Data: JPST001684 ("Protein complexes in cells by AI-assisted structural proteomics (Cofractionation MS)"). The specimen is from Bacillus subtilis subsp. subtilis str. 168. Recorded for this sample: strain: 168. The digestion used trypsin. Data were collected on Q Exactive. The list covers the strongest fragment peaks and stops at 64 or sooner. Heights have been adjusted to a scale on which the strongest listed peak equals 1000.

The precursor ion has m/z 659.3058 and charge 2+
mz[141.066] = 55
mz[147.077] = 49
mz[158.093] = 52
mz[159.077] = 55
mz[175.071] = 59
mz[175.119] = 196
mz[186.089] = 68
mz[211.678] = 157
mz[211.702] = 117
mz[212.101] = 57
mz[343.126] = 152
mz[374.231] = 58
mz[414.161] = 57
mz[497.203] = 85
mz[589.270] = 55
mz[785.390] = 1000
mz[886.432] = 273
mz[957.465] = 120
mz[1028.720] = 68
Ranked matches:
1. SDGTATPVQNGDR, probability 0.90
Modifications: none | Elemental formula: C51H84N18O23 | Theoretical neutral mass: 1316.5957 Da | Precursor mass error: +1.0 ppm | Bond coverage: 5 of 12 | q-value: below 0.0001 | Protein: Alpha-acetolactate decarboxylase (alsD, Q04777) | Protein positions: 75-87 | Measured neutral mass: 1316.597 Da | Order taken from the database: S1-T4, P7-V8, Q9-D12
Peak assignments: 141.066 = int. GT-H2O | 158.093 = y1-NH3 | 159.077 = int. GT | 175.071 = a2 | 175.119 = y1 | 343.126 = b4-H2O | 414.161 = b5-H2O | 589.270 = y5 | 785.390 = y7 | 886.432 = y8 | 957.465 = y9